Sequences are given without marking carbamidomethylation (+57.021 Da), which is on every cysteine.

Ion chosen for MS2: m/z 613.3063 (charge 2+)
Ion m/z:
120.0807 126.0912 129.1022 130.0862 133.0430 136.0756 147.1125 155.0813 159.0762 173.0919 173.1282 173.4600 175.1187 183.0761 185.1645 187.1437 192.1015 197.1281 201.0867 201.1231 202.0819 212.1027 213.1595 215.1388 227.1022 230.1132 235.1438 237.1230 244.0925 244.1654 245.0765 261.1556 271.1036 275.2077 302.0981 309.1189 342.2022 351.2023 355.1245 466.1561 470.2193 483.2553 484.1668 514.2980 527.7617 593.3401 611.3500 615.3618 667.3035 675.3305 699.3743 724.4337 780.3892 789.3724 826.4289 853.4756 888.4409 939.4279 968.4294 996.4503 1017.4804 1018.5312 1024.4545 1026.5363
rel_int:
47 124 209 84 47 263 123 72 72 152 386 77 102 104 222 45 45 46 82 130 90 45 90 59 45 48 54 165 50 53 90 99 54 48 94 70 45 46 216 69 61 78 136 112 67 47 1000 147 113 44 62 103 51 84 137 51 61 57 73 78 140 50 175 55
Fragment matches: 129.1022: y1-H2O | 130.0862: y1-NH3 | 147.1125: y1 | 173.0919: a2 | 183.0761: b2-H2O | 201.0867: b2 | 230.1132: a3 | 244.0925: int(AGD) | 261.1556: y2 | 302.0981: int(GDE) | 351.2023: int(PPGV) | 355.1245: b4-H2O | 484.1668: b5-H2O | 514.2980: y5 | 611.3500: y6 | 724.4337: y7 | 853.4756: y8
Candidates: {"EAGDELPPGVNK": "99%"}
Mods: none
Chemical formula: C52H84N14O20
Calculated mass: 1224.5986 Da
Error: -0.5 ppm
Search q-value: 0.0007
Stretches of unproven order: E1-A2, G3-D4, P8-V10

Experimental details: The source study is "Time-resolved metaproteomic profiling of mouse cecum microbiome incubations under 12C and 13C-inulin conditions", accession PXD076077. The enzyme used for digestion was trypsin. Instrument: Orbitrap Fusion (fragmentation by HCD).